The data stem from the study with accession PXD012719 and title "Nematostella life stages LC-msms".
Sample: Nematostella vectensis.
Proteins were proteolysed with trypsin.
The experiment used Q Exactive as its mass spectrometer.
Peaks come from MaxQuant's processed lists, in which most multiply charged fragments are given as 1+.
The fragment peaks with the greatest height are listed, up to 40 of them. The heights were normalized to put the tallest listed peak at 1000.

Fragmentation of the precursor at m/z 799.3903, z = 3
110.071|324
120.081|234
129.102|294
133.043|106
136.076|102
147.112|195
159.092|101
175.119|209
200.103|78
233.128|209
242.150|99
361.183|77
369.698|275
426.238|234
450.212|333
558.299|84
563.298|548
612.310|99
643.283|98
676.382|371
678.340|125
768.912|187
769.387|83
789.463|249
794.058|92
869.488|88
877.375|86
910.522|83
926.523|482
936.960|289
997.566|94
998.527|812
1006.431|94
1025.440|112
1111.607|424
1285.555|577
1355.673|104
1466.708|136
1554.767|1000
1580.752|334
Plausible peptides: {"RLSSNPTLELPYSAEC[Carbamidomethyl]C[Carbamidomethyl]AVTK": "very likely, 90%"}
Modifications: carbamidomethylation on C16 and carbamidomethylation on C17
Chemical formula: C101H166N28O35S2
Calculated mass: 2395.1512 Da
Precursor mass error: -0.9 ppm
Explained intensity: 36%
Cleavages seen: 6 of 20
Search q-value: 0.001
Taxon: Nematostella vectensis
Peak annotations:
y1-H2O: 129.10
imm C(cam): 133.04
imm Y: 136.08
y1: 147.11
b7-H2O++: 369.70
internal NPTL: 426.24
b5: 558.30
y11++: 643.28
b8: 869.49
b9: 998.53
y9: 1025.44
b10: 1111.61
y11: 1285.56